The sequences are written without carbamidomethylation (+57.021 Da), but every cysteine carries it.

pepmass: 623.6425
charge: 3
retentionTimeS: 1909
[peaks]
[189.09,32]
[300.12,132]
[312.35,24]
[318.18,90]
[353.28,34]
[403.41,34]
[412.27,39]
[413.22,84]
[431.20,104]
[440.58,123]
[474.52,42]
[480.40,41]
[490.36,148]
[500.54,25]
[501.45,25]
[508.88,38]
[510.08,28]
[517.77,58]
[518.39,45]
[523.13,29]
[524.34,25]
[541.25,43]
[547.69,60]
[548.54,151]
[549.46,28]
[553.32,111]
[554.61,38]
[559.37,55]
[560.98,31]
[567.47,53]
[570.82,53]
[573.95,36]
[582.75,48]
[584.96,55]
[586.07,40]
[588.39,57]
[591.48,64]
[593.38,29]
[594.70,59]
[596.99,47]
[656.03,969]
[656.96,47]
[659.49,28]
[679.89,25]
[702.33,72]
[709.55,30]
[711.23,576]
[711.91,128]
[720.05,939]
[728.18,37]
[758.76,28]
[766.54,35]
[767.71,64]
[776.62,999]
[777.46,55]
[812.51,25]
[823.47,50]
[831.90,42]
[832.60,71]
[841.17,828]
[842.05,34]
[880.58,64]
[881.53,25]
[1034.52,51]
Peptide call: STEIQSEDVGGGGVIQHR
Certainty: 99%
Runners-up: none
Elemental formula: C76H125N25O30
Share of listed intensity explained: 65%
Backbone bonds with an ion: 11 of 17
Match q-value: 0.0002
What each peak is: {"312.35": "y2", "553.32": "y4", "709.55": "y6", "766.54": "y7", "823.47": "y8", "880.58": "y9", "490.36": "y10^2", "656.03": "y13^2", "720.05": "y14^2", "776.62": "y15^2", "841.17": "y16^2", "189.09": "b2", "318.18": "b3", "431.20": "b4", "559.37": "b5", "300.12": "b3-H2O", "413.22": "b4-H2O", "440.58": "y9^2 or y3", "881.53": "y9 M+1"}

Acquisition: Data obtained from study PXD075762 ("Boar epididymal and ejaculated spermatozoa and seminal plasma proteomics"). Derived from Sus scrofa domesticus. Sample conditions: strain: Pietrain; material: ejaculated spermatozoa; health: mature fertile; fraction: gel band 3; extract: SDS extraction, SDS-PAGE in-gel tryptic digest. The digest was prepared with trypsin. Precursors were fragmented using CID; instrument: LTQ Orbitrap Velos. MS2 resolution: low (0.5 m/z tolerance).